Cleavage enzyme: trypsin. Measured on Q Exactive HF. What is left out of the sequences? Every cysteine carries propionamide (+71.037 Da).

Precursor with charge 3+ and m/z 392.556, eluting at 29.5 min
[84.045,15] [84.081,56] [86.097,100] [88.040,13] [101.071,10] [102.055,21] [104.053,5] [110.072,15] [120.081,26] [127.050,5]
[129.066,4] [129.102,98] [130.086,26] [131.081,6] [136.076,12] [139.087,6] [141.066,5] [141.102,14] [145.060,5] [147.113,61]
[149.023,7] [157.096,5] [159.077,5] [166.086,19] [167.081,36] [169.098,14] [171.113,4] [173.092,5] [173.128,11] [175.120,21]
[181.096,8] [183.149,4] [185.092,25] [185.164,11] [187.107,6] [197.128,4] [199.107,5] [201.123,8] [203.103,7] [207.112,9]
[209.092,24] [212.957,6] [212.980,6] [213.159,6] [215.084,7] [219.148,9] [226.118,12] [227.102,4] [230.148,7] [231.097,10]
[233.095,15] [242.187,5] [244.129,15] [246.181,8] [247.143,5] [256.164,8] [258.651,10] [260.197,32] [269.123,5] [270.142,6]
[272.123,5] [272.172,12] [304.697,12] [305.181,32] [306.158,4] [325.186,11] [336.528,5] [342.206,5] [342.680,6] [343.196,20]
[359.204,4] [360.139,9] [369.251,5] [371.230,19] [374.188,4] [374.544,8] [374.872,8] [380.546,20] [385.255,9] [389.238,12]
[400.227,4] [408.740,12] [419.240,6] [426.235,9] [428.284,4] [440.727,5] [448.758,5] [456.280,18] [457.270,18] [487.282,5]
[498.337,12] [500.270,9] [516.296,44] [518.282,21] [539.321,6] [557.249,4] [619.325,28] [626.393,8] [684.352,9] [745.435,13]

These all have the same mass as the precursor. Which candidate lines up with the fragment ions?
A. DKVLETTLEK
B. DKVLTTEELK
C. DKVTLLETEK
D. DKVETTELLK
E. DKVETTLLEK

B (DKVLTTEELK). b and y ions matched in the spectrum: 5 for A, 8 for B, 5 for C, 4 for D and 4 for E.

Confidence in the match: 0.99
Fragment assignments:
- Imm-E-H2O, 84.045
- Imm-K-NH3, 84.081
- Imm-L/I, 86.097
- a1, 88.040
- Imm-E, 102.055
- y1-H2O, 129.102
- y1-NH3, 130.086
- y1, 147.113
- b2-H2O, 226.118
- b2-NH3, 227.102
- y2-H2O, 242.187
- b2, 244.129
- y2, 260.197
- b3-H2O, 325.186
- b3, 343.196
- int(TEE), 360.139
- y3-H2O, 371.230
- y3, 389.238
- a4, 428.284
- b4, 456.280
- y4-H2O, 500.270
- y4, 518.282
- b5-H2O, 539.321
- y5, 619.325